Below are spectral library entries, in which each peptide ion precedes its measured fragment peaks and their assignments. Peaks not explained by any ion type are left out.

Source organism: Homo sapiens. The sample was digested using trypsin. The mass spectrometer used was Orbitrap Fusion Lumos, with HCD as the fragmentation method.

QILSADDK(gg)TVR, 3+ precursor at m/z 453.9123
158.092 133 y(1)-NH3
175.119 883 y(1)
214.154 495 a(2)
224.139 256 b(2)-H2O
274.187 328 y(2)
375.235 999 y(3)
424.218 199 y(6) 2+
459.735 195 y(7) 2+
503.255 162 y(8) 2+
610.315 169 b(6)-H2O
726.339 139 b(7)-NH3
732.403 354 y(5)
847.427 627 y(6)
918.466 209 y(7)
1005.502 348 y(8)
Certainty: 0.99